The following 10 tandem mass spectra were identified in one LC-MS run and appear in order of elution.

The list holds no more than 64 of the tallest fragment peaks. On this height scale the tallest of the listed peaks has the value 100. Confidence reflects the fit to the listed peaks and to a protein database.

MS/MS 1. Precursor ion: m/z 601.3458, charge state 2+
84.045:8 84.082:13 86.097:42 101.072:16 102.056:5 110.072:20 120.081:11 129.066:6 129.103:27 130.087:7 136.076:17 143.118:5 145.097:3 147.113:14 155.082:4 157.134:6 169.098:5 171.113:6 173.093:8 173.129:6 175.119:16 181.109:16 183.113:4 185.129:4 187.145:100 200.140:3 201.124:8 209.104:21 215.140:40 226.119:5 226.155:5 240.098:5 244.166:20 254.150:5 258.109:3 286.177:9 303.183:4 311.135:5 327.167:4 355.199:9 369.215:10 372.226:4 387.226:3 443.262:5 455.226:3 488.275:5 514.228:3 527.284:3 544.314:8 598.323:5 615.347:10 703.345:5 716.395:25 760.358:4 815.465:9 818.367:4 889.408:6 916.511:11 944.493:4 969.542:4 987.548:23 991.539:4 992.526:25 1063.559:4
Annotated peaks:
y1: 147.113
y2: 244.166
y3: 372.226
y4: 443.262
y5: 544.314
y6: 615.347
y7: 716.395
y8: 815.465
y9: 916.511
y10: 987.548
b2: 215.140
b3: 286.177
b4: 387.226
y1-H2O: 129.103
y1-NH3: 130.087
y2-H2O: 226.155
y3-NH3: 355.199
y5-NH3: 527.284
y6-NH3: 598.323
y10-H2O: 969.542
b4-H2O: 369.215
a2: 187.145
int AT-CO: 145.097
int AT-H2O: 155.082
int IA-CO: 157.134
int AT: 173.093
int TV-CO: 173.129
int TV-H2O: 183.113
int IA: 185.129
int TV: 201.124
int QP: 226.119
Q-NH3 immonium: 84.045
K-NH3 immonium: 84.082
L/I immonium: 86.097
Q immonium: 101.072
Rank 1: TIATVTATAQPK - firm
Modified residues: none; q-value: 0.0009

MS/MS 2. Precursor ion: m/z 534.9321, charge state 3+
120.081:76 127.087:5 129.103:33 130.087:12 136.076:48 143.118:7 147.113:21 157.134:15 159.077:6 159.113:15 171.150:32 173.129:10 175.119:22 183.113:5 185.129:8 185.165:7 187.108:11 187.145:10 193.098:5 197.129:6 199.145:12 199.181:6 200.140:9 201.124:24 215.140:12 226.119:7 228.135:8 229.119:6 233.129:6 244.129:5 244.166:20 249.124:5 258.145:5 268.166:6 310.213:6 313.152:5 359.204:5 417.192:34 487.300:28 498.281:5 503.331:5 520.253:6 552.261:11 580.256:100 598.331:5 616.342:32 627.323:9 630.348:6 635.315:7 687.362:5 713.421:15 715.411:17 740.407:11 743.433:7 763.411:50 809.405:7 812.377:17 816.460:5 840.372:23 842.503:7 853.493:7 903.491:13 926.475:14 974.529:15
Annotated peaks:
y1: 147.113
y2: 244.166
y4: 487.300
y5: 616.342
y6: 763.411
y7: 926.475
b3: 417.192
b4: 580.256
b6: 840.372
y1-H2O: 129.103
y1-NH3: 130.087
y5-H2O: 598.331
a4: 552.261
a6: 812.377
int FESR: 520.253
F immonium: 120.081
Y immonium: 136.076
Rank 1: RMEYPYFESRPK - firm
Modified residues: none; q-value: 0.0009

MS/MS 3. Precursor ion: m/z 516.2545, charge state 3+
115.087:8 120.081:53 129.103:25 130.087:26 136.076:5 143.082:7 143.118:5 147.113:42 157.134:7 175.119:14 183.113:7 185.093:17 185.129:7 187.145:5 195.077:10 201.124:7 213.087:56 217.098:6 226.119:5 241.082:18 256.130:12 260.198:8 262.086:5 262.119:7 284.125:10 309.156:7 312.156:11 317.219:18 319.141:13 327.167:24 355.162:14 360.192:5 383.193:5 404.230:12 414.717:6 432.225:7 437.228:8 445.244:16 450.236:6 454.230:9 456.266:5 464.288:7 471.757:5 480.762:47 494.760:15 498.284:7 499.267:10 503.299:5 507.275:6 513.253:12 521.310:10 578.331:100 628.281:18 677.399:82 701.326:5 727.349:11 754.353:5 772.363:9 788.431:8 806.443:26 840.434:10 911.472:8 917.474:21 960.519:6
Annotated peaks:
y1: 175.119
y4: 513.253
y5: 628.281
y6: 727.349
y7: 840.434
b2: 262.119
F immonium: 120.081
Rank 1: FNNMLSLVDSHNR - good
Modified residues: none; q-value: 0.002

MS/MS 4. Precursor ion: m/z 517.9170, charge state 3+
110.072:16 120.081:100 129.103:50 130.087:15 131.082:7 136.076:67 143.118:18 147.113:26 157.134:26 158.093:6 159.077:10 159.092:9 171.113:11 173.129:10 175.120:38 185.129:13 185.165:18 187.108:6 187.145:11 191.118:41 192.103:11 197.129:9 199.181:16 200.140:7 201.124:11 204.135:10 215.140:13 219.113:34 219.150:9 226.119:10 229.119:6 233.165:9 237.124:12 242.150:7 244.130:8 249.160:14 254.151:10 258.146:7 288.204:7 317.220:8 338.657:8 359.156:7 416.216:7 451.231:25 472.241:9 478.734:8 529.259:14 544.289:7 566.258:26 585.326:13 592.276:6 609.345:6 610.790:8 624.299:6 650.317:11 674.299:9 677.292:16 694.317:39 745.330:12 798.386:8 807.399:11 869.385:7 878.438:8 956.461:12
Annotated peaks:
y1: 175.120
y3: 451.231
y3++: 226.119
y4: 566.258
y5: 694.317
y6: 807.399
y7: 878.438
b2: 244.130
b3: 359.156
b6: 674.299
y1-NH3: 158.093
y5-NH3: 677.292
y5-H2O++: 338.657
int SVA: 258.146
F immonium: 120.081
Rank 1: DKDESVAIQDFER - firm
Modified residues: none; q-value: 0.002

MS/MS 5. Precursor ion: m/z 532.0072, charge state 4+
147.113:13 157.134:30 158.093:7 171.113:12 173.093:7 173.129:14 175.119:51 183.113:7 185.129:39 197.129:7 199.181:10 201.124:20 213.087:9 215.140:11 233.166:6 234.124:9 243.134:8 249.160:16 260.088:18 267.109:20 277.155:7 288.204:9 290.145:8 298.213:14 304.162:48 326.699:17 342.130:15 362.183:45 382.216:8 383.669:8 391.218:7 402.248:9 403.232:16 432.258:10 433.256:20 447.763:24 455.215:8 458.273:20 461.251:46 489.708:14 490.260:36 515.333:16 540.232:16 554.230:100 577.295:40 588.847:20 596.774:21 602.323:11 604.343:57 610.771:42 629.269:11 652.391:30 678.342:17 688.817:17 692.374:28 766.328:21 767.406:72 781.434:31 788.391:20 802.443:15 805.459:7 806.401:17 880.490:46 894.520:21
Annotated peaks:
y1: 175.119
y2: 290.145
y3: 403.232
y4: 490.260
y5: 577.295
y6: 678.342
y8: 806.401
b2: 267.109
b6: 629.269
b7: 766.328
b7++: 383.669
b9++: 489.708
b10++: 554.230
b11++: 610.771
b13++: 688.817
y1-NH3: 158.093
y8-H2O: 788.391
int PDE: 342.130
int PDEI: 455.215
Rank 1: HEGFTGHPDEIVGATSSLDR - firm
Modified residues: none; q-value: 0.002

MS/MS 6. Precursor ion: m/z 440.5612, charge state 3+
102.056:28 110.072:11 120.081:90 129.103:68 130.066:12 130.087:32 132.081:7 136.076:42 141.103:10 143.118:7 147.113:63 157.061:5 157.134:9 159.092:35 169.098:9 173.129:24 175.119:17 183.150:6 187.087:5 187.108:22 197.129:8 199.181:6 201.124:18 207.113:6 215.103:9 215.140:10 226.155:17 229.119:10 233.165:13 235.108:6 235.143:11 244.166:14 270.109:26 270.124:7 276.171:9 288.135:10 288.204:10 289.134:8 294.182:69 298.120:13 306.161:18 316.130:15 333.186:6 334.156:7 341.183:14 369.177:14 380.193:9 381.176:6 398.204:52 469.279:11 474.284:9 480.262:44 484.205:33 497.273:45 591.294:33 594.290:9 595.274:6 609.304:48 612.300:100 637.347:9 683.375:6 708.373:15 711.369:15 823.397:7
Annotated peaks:
y1: 147.113
y2: 294.182
y3: 480.262
y4: 609.304
y5: 708.373
y6: 823.397
b2: 226.155
b4: 398.204
b5: 497.273
b6: 612.300
b7: 711.369
y1-H2O: 129.103
y1-NH3: 130.087
y2-H2O: 276.171
y4-H2O: 591.294
b4-H2O: 380.193
b4-NH3: 381.176
b6-H2O: 594.290
b6-NH3: 595.274
a5: 469.279
a7: 683.375
int DV-CO: 187.108
int VE-CO: 201.124
int DV: 215.103
int VE: 229.119
int PGD: 270.109
int EW-CO: 288.135
int EW-H2O: 298.120
int WF-CO: 306.161
int EW: 316.130
int WF: 334.156
int PGDV: 369.177
int PGDVD: 484.205
E immonium: 102.056
F immonium: 120.081
W immonium: 159.092
Rank 1: KPGDVDVEWFK - firm
Modified residues: none; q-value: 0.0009

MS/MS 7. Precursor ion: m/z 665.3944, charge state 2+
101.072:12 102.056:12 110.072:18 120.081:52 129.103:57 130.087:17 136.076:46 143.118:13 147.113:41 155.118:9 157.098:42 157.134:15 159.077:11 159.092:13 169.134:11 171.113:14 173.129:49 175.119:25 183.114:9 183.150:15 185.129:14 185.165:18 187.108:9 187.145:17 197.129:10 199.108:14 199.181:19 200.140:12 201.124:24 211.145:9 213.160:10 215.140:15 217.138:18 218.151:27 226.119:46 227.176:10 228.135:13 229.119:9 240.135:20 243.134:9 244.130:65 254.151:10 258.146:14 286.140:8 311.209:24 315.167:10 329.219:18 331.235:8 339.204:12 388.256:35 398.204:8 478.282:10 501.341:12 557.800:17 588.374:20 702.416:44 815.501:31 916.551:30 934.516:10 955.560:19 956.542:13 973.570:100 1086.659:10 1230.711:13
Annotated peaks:
y1: 147.113
y2: 218.151
y3: 331.235
y4: 388.256
y5: 501.341
y6: 588.374
y7: 702.416
y8: 815.501
y9: 916.551
y10: 973.570
y11: 1086.659
y13: 1230.711
b2: 157.098
b3: 244.130
y1-NH3: 130.087
y2-H2O: 200.140
y2-NH3: 201.124
y10-H2O: 955.560
y10-NH3: 956.542
y10-H2O++: 478.282
b3-H2O: 226.119
b4-H2O: 339.204
a2: 129.103
int LG-CO: 143.118
int LA-CO: 157.134
int GT: 159.077
int LG: 171.113
int LA: 185.129
int TL-CO: 187.145
int TL-H2O: 197.129
int TL: 215.140
int LN: 228.135
int GSL-H2O: 240.135
int GSL: 258.146
int LNS: 315.167
Rank 1: VGSLGTLNSLGLAK - firm
Modified residues: none; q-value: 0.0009

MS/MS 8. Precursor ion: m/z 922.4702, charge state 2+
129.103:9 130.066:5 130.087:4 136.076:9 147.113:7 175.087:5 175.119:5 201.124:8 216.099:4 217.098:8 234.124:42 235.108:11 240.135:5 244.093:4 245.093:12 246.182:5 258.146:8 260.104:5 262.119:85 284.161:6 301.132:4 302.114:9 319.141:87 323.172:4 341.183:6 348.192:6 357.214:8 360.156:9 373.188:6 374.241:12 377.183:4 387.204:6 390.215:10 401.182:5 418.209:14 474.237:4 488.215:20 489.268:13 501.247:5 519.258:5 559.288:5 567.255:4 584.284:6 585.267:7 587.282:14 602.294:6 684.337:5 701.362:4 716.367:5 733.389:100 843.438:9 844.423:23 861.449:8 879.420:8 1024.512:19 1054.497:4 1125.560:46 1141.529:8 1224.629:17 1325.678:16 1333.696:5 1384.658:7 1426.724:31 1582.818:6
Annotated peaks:
y1: 147.113
y2: 246.182
y3: 374.241
y4: 489.268
y6: 733.389
y7: 861.449
y8: 1024.512
y9: 1125.560
y10: 1224.629
y11: 1325.678
y12: 1426.724
y14: 1582.818
b2: 262.119
b3: 319.141
b4: 418.209
b5: 519.258
y1-H2O: 129.103
y1-NH3: 130.087
y3-NH3: 357.214
y6-NH3: 716.367
y7-H2O: 843.438
y7-NH3: 844.423
b2-NH3: 245.093
b3-H2O: 301.132
b3-NH3: 302.114
b4-NH3: 401.182
b5-H2O: 501.247
b6-H2O: 602.294
b7-H2O: 701.362
a2: 234.124
a4: 390.215
int VT: 201.124
int DQ-CO: 216.099
int GVT-H2O: 240.135
int DQ: 244.093
int GVT: 258.146
int PFD: 360.156
int QPF: 373.188
int QPFD: 488.215
int PFDQV: 587.282
Y immonium: 136.076
Rank 1: NFGVTTVTYQPFDQVK - firm
Modified residues: none; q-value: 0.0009

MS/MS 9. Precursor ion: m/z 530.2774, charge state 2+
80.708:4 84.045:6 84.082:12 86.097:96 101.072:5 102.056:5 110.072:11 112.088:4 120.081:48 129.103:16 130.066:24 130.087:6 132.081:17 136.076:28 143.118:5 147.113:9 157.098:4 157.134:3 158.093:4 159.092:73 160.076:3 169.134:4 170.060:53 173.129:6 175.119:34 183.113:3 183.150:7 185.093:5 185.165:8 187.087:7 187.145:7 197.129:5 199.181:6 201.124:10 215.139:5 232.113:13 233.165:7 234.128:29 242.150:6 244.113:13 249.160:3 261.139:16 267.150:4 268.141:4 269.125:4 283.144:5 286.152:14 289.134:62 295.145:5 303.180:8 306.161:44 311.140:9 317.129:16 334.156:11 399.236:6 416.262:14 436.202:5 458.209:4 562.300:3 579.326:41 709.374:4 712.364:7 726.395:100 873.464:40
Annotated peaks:
y1: 175.119
y2: 303.180
y3: 416.262
y4: 579.326
y5: 726.395
y6: 873.464
b2: 334.156
y1-NH3: 158.093
y2-NH3: 286.152
y3-NH3: 399.236
y4-NH3: 562.300
y5-NH3: 709.374
a2: 306.161
int IQ: 242.150
int FF-CO: 267.150
int FY-CO: 283.144
int FF: 295.145
int FY: 311.140
int FFY: 458.209
Q-NH3 immonium: 84.045
L/I immonium: 86.097
Q immonium: 101.072
R-NH3 immonium: 112.088
F immonium: 120.081
Y immonium: 136.076
W immonium: 159.092
Rank 1: WFFYIQR - firm
Modified residues: none; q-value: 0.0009

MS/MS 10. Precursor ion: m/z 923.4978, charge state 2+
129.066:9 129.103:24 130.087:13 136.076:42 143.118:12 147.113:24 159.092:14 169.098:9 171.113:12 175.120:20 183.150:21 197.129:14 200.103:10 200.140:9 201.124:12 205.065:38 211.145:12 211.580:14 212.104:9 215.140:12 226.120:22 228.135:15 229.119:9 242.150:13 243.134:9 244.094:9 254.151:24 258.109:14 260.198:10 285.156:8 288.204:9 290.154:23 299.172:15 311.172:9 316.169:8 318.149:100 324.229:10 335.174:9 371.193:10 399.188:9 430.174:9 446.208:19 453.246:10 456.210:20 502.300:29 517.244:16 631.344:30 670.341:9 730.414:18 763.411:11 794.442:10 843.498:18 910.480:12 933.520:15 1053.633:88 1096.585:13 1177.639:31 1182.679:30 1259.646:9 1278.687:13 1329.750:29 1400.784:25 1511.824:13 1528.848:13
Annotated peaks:
y1: 147.113
y2: 260.198
y5: 502.300
y6: 631.344
y7: 730.414
y8: 843.498
y10: 1053.633
y11: 1182.679
y12: 1329.750
y13: 1400.784
y14: 1528.848
b2: 205.065
b3: 318.149
b4: 446.208
b5: 517.244
y1-H2O: 129.103
y1-NH3: 130.087
y14-NH3: 1511.824
b3-CH4SO: 254.151
b5-CH4SO: 453.246
a3: 290.154
int GI-CO: 143.118
int GI: 171.113
int PI-CO: 183.150
int QA: 200.103
int VE-CO: 201.124
int PI: 211.145
int VE: 229.119
int IQ: 242.150
int GIQ: 299.172
int PIL: 324.229
Rank 1: M(ox)GIQAFEPILVEGNAIK - firm
Modified residues: oxidation on M1; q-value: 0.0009

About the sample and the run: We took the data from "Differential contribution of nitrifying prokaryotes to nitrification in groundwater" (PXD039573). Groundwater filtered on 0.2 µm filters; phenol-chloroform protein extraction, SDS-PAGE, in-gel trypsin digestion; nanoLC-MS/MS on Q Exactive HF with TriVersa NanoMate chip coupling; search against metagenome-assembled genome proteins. Experimental condition: material: groundwater filter biomass (0.2 µm); setting: karstic carbonate rock aquifer groundwater; extract: phenol-chloroform protein extract, in-gel tryptic digest. The peptides come from proteins digested with trypsin. Fragment spectra were generated by HCD and measured on Q Exactive HF.